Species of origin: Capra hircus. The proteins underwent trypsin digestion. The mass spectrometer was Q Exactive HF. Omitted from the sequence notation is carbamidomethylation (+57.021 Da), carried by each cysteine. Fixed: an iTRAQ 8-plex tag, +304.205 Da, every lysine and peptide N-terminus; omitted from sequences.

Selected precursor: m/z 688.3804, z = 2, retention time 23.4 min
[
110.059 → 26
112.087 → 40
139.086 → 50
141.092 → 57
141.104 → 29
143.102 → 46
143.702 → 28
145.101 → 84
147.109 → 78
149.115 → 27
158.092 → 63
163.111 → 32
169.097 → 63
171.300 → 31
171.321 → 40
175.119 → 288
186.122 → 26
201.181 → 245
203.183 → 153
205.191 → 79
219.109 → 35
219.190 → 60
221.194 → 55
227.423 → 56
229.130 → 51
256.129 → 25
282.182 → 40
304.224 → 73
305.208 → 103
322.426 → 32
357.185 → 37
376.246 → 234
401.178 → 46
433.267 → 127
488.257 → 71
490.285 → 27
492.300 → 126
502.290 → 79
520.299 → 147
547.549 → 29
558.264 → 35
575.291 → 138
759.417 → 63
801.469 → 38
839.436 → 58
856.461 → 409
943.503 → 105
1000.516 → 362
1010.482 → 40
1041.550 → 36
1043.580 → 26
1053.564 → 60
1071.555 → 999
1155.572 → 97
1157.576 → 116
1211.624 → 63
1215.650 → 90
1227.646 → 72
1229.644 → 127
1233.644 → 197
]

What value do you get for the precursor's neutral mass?
1374.746 Da, which is the difference m/z − 1.00728 multiplied by 2.

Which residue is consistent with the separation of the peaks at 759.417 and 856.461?
It works out to 97.044, which fits proline (P) (residue mass 97.053).

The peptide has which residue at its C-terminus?
Arginine, R.

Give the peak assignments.
175.119: y1
488.257: y5
575.291: y6
759.417: y8
856.461: y9
943.503: y10
1000.516: y11
376.246: b1
433.267: b2
520.299: b3
801.469: b6
158.092: y1-NH3
229.130: y2-NH3
357.185: y3-NH3
558.264: y6-NH3
839.436: y9-NH3
502.290: b3-H2O
492.300: a3
169.097: int PA
256.129: int SPA
282.182: int PAL
112.087: imm(R-NH3)

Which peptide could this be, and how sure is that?
  AGSPALSGGQAR 0.99

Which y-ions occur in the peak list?
y1, y5, y6, y8, y9, y10 and y11.

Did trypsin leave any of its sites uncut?
There are none.

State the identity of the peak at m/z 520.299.
The peak at m/z 520.299 is assigned to b3, which represents the first 3 residues (AGS), charge 1+.